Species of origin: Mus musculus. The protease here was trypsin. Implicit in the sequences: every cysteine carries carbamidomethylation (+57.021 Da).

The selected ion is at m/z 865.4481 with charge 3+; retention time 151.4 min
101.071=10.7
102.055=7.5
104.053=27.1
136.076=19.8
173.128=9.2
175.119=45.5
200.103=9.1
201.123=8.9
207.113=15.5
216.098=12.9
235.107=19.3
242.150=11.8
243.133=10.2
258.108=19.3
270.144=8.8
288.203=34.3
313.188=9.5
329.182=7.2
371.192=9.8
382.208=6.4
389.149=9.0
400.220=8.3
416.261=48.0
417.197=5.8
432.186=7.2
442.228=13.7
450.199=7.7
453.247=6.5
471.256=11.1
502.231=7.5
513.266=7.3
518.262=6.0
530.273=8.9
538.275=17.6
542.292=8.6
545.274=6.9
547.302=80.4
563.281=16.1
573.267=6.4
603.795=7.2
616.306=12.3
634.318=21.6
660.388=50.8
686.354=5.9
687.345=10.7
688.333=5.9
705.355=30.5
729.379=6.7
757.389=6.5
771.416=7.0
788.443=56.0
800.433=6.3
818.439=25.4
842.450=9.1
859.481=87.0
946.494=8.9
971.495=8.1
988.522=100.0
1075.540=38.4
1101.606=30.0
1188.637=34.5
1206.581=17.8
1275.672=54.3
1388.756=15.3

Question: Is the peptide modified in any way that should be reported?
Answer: None to report.

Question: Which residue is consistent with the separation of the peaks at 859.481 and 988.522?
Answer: Difference 129.041, in line with glutamate (E) (residue mass 129.043).

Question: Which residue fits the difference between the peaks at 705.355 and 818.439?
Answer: The interval measures 113.084 and matches leucine or isoleucine (L/I), residue mass 113.084.

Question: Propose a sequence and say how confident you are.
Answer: YASQLAAIQEMLSSLEAQLMQIR
Confidence in the match: 0.99

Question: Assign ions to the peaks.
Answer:
175.12	y1
288.20	y2
416.26	y3
547.30	y4
660.39	y5
788.44	y6
859.48	y7
988.52	y8
1101.61	y9
1188.64	y10
1275.67	y11
1388.76	y12
235.11	b2
450.20	b4
563.28	b5
634.32	b6
705.36	b7
818.44	b8
946.49	b9
1075.54	b10
1206.58	b11
530.27	y4-NH3
771.42	y6-NH3
842.45	y7-NH3
971.50	y8-NH3
432.19	b4-H2O
545.27	b5-H2O
616.31	b6-H2O
687.35	b7-H2O
688.33	b7-NH3
800.43	b8-H2O
207.11	a2
173.13	LS-CO internal
200.10	AQ internal
201.12	LS internal
216.10	SQ internal
242.15	QL internal
243.13	LE internal
258.11	QE internal
313.19	QLA internal
329.18	SQL internal
371.19	IQE internal
389.15	QEM internal
400.22	ASQL internal
417.20	SSLE internal
442.23	AIQE internal
502.23	IQEM internal
101.07	imm. Q
102.06	imm. E
104.05	imm. M
136.08	imm. Y

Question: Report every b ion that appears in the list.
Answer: b2, b4, b5, b6, b7, b8, b9, b10 and b11.

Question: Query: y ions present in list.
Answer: y1, y2, y3, y4, y5, y6, y7, y8, y9, y10, y11 and y12.